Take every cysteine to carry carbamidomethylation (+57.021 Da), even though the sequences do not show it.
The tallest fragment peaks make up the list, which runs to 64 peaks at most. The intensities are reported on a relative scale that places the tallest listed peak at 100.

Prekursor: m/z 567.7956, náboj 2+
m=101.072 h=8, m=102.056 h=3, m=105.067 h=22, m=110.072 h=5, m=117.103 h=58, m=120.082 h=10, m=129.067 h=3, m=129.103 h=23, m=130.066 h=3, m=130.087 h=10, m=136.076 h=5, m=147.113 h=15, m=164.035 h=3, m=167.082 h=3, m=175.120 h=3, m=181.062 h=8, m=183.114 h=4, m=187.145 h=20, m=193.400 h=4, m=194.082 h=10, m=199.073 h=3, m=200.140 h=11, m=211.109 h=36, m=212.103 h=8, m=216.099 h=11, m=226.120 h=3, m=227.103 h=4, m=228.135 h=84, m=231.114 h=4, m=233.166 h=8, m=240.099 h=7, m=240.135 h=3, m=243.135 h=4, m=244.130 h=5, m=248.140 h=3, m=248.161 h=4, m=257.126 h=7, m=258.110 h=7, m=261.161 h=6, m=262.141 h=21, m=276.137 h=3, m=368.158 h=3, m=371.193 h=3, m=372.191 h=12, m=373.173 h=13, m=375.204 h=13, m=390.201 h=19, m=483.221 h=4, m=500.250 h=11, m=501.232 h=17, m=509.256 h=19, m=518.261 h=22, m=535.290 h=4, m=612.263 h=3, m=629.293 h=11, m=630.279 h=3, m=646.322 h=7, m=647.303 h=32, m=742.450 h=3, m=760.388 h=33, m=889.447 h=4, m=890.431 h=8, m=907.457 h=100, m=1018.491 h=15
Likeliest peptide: VQFLEQQN(deam)K
Confidence: 95%
Other candidates: VQFLEQQ(deam)NK (5%)
The fragments leave the site open.
Modifications: deamidation on N8
Formula: C50H79N13O17
Calculated mass: 1133.5717 Da
Precursor mass error: +4.4 ppm
Protein match: Keratin, type II cytoskeletal 4 (KRT4, P19013)
Peaks accounted for for the first candidate: 101.072 Imm-Q, 102.056 Imm-E, 120.082 Imm-F, 129.103 y1-H2O, 130.087 y1-NH3, 147.113 y1, 200.140 a2, 211.109 b2-NH3, 228.135 b2, 233.166 int(FL-CO), 240.099 int(EQ-H2O), 243.135 int(LE), 244.130 y2-H2O, 248.140 int(QF-CO), 257.126 int(QQ), 258.110 int(EQ), 261.161 int(FL), 262.141 y2, 276.137 int(QF), 371.193 int(LEQ), 372.191 y3-H2O, 373.173 y3-NH3, 375.204 b3, 390.201 y3, 500.250 y4-H2O, 501.232 y4-NH3, 509.256 y8-H2O++, 518.261 y4, 629.293 y5-H2O, 630.279 y5-NH3, 647.303 y5, 760.388 y6, 889.447 y7-H2O, 890.431 y7-NH3, 907.457 y7, 1018.491 y8-NH3

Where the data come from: Organism: Homo sapiens. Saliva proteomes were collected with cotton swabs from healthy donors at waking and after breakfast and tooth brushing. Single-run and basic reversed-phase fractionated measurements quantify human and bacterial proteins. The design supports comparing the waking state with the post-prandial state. Sample conditions: material: saliva; clinical group: healthy. Enzyme: trypsin. Fragmented using HCD.